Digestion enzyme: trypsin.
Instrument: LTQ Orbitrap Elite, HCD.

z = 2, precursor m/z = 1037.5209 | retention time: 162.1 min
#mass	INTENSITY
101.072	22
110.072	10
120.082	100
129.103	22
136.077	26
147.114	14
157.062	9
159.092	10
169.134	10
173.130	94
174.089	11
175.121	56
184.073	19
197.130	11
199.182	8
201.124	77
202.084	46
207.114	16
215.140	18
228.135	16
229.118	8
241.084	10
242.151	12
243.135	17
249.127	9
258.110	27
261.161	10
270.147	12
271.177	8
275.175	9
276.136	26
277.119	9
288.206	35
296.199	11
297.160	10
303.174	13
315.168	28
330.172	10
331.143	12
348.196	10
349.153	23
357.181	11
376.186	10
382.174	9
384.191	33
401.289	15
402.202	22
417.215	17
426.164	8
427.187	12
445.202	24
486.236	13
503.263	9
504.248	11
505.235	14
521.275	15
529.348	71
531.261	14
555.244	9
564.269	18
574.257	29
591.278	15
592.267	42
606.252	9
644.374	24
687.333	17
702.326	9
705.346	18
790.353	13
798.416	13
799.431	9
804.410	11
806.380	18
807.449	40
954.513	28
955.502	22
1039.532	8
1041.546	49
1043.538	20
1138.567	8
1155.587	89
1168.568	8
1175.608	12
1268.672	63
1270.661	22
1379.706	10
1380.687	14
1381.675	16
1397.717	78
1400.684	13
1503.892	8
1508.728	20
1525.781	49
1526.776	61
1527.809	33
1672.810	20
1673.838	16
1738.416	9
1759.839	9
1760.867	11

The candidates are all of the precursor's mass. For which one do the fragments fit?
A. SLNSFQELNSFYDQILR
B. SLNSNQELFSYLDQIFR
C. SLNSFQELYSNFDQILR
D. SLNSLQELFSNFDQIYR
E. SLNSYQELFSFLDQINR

Chosen: A (SLNSFQELNSFYDQILR). A count of matched b and y ions gives 17 for A, 9 for B, 15 for C, 7 for D and 6 for E.

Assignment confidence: firm
Peak labels: {"imm(F)": 120.08, "a2": 173.13, "y9": 1155.59, "y11": 1397.72, "b2": 201.12, "y4": 529.35, "y10": 1268.67, "y12 isotope": 1526.78, "y1": 175.12, "y8": 1041.55, "y12": 1525.78, "internal NS": 202.08, "y6": 807.45, "y2": 288.21, "b4-18": 384.19, "y7": 954.51, "b3": 315.17, "internal QE": 258.11, "imm(Y)": 136.08, "internal FQ": 276.14, "y5": 644.37, "internal NSF": 349.15, "imm(Q)": 101.07, "b4": 402.20, "y12-17": 1508.73, "internal NS-18": 184.07, "b7": 806.38, "internal EL-28": 215.14, "internal EL": 243.14, "internal LN": 228.14, "y3": 401.29, "y8^2+": 521.28, "y11-17": 1380.69, "b5-18": 531.26, "internal QI": 242.15, "internal NSF-18": 331.14, "internal NS-28": 174.09, "internal ELN": 357.18, "y11-18": 1379.71, "b3-18": 297.16, "y2-17": 271.18, "y9-17": 1138.57}